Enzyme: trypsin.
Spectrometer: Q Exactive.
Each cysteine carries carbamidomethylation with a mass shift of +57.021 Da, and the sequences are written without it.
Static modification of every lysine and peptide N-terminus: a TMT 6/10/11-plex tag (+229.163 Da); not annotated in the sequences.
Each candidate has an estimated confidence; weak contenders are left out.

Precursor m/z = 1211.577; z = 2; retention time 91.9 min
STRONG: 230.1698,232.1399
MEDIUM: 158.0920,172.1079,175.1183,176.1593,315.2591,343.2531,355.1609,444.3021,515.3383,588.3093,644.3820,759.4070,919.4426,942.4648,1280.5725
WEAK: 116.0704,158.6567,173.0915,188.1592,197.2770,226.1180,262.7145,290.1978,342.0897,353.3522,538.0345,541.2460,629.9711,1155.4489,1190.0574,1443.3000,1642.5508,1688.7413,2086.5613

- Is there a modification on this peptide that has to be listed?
  Nope.

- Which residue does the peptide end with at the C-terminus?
  That is arginine (R).

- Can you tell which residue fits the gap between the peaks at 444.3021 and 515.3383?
  It works out to 71.0362, which fits alanine (A) (residue mass 71.0371).

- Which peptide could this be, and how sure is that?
  ITAEDCTMEVTPGAEIQDGR
Estimated confidence: near certain

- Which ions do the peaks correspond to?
  whole tag 230.1698, y2 232.1399, a1 315.2591, b5 759.4070, b1 343.2531, b2 444.3021, internal PGAE 355.1609, y9 942.4648, y5 588.3093, b3 515.3383, b9 1280.5725, y1 175.1183, y1-NH3 158.0920, b6 919.4426, b4 644.3820, internal PGA 226.1180, internal TA 173.0915

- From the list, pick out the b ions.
  b1, b2, b3, b4, b5, b6 and b9.

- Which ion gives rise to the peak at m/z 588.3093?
  The ion at m/z 588.3093 is y5, corresponding to the last 5 residues (IQDGR), charge 1+.

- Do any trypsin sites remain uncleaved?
  There are none.